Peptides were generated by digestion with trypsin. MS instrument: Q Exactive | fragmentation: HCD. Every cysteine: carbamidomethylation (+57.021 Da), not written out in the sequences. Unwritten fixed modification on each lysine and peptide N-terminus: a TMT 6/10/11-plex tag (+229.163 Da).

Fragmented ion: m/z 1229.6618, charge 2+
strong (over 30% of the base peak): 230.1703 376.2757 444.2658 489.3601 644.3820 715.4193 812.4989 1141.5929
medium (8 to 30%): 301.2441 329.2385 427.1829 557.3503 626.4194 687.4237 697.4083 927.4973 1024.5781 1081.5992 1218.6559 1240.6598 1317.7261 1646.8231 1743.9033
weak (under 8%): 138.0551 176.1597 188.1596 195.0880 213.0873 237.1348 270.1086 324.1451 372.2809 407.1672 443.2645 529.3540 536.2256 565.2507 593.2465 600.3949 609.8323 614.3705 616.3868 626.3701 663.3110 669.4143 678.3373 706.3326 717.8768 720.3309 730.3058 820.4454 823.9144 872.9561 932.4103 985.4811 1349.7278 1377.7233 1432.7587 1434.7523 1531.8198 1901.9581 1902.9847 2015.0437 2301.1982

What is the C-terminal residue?
Lysine (K)

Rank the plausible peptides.
  VDISAPDVDVHGPDWHLK 99%

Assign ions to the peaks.
y1+ = 376.2757, y2+ = 489.3601, y3+ = 626.4194, y4+ = 812.4989, y6+ = 1024.5781, y7+ = 1081.5992, y8+ = 1218.6559, y9+ = 1317.7261, y10+ = 1432.7587, y13+ = 1743.9033, y15+ = 1901.9581, y16+ = 2015.0437, b1+ = 329.2385, b2+ = 444.2658, b3+ = 557.3503, b4+ = 644.3820, b5+ = 715.4193, b7+ = 927.4973, b9+ = 1141.5929, b10+ = 1240.6598, b11+ = 1377.7233, b12+ = 1434.7523, b12++ = 717.8768, b14+ = 1646.8231, b14++ = 823.9144, b16++ = 985.4811, b4-H2O+ = 626.3701, b5-H2O+ = 697.4083, a1+ = 301.2441, a3+ = 529.3540, a4+ = 616.3868, a5+ = 687.4237, a11+ = 1349.7278, int HG = 195.0880, int PD = 213.0873, int VH = 237.1348, int GPD = 270.1086, int WH = 324.1451, int HGPD = 407.1672, int PDVD = 427.1829, int PDWH = 536.2256, int PDVDVH = 663.3110, cleaved tag = 230.1703

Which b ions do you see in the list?
b1, b2, b3, b4, b5, b7, b9, b10, b11, b12, b14 and b16.